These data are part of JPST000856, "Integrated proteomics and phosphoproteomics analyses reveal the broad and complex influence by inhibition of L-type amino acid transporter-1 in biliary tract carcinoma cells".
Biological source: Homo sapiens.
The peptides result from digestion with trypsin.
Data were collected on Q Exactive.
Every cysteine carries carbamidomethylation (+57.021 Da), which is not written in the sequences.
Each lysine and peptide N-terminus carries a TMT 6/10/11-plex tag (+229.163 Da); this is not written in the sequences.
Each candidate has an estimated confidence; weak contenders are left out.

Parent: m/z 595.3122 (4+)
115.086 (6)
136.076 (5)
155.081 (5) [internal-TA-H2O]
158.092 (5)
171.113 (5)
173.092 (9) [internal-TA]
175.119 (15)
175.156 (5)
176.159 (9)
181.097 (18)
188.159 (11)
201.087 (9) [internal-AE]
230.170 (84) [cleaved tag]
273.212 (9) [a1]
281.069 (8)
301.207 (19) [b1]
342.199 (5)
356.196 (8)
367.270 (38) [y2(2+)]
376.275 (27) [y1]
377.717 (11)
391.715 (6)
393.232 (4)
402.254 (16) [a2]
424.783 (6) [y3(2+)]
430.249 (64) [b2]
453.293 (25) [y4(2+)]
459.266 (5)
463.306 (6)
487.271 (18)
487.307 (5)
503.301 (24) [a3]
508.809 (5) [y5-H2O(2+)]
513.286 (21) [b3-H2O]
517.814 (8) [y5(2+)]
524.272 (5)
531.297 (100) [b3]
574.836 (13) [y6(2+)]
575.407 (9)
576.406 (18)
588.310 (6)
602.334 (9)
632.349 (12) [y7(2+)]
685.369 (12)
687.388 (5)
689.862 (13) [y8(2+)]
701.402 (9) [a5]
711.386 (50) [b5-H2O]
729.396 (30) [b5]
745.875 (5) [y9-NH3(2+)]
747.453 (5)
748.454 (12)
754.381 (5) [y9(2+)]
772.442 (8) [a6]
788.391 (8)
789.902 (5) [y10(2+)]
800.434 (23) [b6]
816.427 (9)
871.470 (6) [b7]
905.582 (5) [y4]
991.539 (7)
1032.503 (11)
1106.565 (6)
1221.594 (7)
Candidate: AETPTAAEDDNEGDKK [secure, 99%]
Formula: C91[13C]12H167N22[15N]3O38; Monoisotopic mass: 2377.2217 Da; Precursor mass error: -0.9 ppm; Matched intensity: 70%; Cleavages seen: 14 of 15; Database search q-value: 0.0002; Measured neutral mass: 2377.220 Da; Residues whose order the peaks leave open: P4-T5